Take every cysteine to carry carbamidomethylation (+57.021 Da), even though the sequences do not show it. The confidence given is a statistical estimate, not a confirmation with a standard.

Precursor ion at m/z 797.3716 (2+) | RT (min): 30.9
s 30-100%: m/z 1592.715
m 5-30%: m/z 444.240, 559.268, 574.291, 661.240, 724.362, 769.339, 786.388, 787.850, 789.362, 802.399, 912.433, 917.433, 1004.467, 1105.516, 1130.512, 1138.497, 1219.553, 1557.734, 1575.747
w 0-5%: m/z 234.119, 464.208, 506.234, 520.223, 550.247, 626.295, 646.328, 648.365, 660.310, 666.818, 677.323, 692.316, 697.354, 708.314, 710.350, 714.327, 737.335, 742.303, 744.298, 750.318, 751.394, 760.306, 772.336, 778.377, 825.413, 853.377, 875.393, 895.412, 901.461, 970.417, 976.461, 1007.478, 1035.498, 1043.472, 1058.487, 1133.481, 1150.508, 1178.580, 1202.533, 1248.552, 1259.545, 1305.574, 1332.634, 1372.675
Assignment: NFLNTSMNIDPAEK [99%]
Mods: none
Molecular formula: C68H108N18O24S
Precursor error: -13.7 ppm
Explained intensity: 19%
Bonds covered: 8 of 13
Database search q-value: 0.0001
Observed mass: 1592.729 Da
Order not fixed by the main ion series: N1-F2, N8-I9, P11-K14
Marked peaks:
mz,ion
234.119,a2
444.240,y4
559.268,y5
666.818,y12++
677.323,b6
786.388,y7
917.433,y8
1004.467,y9
1035.498,b9
1105.516,y10
1133.481,b10-NH3
1150.508,b10
1202.533,y11-NH3
1219.553,y11
1332.634,y12

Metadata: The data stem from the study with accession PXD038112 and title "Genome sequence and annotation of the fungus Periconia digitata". Sampled organism(s): Periconia digitata. Recorded for this sample: strain: Y3 (CNCM I-4278); material: mycelium. The digestion used trypsin. Instrument = timsTOF Pro.